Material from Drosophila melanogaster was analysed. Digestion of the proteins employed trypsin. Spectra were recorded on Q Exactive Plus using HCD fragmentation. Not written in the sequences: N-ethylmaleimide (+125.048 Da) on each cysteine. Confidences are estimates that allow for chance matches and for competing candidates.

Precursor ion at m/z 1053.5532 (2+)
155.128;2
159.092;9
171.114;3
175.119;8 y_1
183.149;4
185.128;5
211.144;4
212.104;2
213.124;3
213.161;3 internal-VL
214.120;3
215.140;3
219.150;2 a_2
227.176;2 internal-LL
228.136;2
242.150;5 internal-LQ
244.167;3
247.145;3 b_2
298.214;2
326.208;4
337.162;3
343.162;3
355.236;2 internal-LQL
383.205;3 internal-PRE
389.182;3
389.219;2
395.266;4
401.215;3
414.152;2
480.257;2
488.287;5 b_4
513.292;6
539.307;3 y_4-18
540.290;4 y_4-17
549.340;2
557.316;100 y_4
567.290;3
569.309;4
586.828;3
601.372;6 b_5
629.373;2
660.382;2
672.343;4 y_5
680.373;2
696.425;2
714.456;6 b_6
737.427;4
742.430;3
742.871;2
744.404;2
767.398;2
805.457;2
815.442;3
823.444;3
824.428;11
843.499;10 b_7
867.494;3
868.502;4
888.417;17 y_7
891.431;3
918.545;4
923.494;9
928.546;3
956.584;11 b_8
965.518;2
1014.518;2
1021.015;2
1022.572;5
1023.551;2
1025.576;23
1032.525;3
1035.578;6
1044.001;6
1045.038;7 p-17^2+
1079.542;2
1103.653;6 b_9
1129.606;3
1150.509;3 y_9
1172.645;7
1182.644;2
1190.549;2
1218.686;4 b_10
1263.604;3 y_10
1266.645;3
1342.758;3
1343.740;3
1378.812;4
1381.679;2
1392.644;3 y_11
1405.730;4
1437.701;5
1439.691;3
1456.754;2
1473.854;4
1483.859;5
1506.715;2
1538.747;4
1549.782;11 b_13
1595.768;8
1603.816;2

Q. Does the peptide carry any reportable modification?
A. The answer is no.

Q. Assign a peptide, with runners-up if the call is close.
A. FVLQLLELFDSEDPRER, 0.99